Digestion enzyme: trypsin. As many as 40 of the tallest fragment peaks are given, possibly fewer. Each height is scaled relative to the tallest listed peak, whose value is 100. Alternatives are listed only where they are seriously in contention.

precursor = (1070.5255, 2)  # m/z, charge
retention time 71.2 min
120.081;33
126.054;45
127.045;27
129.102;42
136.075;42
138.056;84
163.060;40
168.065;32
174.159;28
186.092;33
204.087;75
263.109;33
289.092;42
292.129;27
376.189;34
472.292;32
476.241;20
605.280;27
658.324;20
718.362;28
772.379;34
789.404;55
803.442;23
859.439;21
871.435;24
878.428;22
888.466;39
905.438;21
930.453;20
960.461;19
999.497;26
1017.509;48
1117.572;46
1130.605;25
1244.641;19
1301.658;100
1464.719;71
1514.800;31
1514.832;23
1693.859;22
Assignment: FDLATQYGNLEVALEEAEK (secure, 99%)
Molecular formula: C95H146N22O34
Calculated monoisotopic mass: 2139.0372 Da
Cleavages seen: 12 of 18
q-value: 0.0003
Measured neutral mass: 2139.036 Da
Order taken from the database: F1-L3, T5-Q6, E16-K19
Assignments:
120.08 → imm(F)
129.10 → y1-H2O
136.08 → imm(Y)
292.13 → int QY
376.19 → b3
476.24 → y4
605.28 → y5
658.32 → b6-H2O
718.36 → y6
772.38 → y7-NH3
789.40 → y7
871.44 → y8-NH3
888.47 → y8
999.50 → y9-H2O
1017.51 → y9
1130.61 → y10
1244.64 → y11
1301.66 → y12
1464.72 → y13
1693.86 → y15